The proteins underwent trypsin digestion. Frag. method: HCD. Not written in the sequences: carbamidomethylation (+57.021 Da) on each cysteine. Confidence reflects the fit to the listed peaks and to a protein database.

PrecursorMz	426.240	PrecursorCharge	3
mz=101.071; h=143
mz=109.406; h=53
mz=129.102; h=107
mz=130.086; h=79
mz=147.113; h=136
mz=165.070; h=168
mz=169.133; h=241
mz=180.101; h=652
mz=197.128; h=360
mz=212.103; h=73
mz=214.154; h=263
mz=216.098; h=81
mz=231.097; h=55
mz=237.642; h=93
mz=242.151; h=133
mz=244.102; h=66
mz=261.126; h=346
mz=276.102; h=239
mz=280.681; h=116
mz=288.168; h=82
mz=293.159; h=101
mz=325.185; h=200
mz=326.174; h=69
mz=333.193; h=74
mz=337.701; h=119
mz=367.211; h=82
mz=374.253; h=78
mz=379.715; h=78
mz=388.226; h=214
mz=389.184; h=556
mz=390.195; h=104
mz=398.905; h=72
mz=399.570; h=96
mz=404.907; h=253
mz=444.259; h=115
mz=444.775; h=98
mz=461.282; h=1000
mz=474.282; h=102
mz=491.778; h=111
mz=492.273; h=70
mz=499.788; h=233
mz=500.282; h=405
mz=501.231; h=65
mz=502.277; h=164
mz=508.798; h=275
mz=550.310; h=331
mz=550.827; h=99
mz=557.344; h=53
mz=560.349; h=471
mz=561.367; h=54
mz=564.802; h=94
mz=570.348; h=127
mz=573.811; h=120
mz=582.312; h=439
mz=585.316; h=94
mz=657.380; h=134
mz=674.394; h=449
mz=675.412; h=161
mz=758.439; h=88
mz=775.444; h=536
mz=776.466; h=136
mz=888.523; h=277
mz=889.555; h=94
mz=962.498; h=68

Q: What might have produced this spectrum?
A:
1. LM[Oxidation]QLTNVSRAK | 99%

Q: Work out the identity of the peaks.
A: 101.07 is imm Q, 129.10 is y1-H2O, 130.09 is y1-NH3, 147.11 is y1, 197.13 is b2-CH4SO, 214.15 is internal QL-CO, 216.10 is internal TN, 242.15 is internal QL, 261.13 is b2, 276.10 is internal M[Oxidation]Q, 280.68 is y5++, 325.19 is b3-CH4SO, 337.70 is y6++, 374.25 is y3, 379.72 is y7-NH3++, 388.23 is y7++, 389.18 is b3, 404.91 is p-CH4SO+++, 444.26 is y4-NH3, 444.78 is y8++, 461.28 is y4, 499.79 is y9-H2O++, 500.28 is y9-NH3++, 502.28 is b4, 508.80 is y9++, 560.35 is y5, 573.81 is y10-NH3++, 582.31 is y10++, 585.32 is b5-H2O, 657.38 is y6-NH3, 674.39 is y6, 775.44 is y7, 888.52 is y8

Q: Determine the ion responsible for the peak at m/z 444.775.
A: m/z 444.775 is due to y8++, that is, the last 8 residues (LTNVSRAK), charge 2+.